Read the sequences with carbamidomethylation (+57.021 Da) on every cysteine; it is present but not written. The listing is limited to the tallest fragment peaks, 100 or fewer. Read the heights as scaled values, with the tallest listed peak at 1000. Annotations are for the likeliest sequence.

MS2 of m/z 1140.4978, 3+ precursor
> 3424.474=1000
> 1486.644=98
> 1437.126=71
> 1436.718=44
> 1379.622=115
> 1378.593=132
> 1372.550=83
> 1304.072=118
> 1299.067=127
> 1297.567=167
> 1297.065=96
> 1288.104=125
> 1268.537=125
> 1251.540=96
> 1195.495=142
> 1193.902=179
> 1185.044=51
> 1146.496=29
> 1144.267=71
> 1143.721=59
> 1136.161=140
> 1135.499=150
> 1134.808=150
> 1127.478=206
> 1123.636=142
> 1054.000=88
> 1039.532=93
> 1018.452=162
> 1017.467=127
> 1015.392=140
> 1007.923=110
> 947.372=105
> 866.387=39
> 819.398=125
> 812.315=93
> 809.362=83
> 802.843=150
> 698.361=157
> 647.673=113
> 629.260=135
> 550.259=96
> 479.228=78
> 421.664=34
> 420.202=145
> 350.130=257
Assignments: y4 = 420.202, y8 = 819.398, y16++ = 866.387, y24++ = 1268.537, y25++ +G = 1297.065, y26++ +Y = 1378.593, b3 +GYE = 350.130, b5 +VT = 550.259, b23++ = 1251.540, b7-H2O = 809.362, p-NH3+++ = 1134.808, y25++ M+1 = 1297.567
Best hit: GYEVTNYGTDTDASVDYPDFGHPVANDVSEGK
Match confidence: 0.90
Theoretical neutral mass: 3418.4750 Da; Intensity explained: 25%; Observed mass: 3418.472 Da; Order not fixed by the main ion series: G1-E3, V4-T5, T9-D16, Y17-P23, A25-V28, S29-K32

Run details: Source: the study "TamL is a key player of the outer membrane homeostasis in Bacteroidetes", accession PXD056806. Species of origin: Flavobacterium johnsoniae. The sample: medium: CYE medium. Peptides were generated by digestion with trypsin. Mass spectrometer used: timsTOF Pro.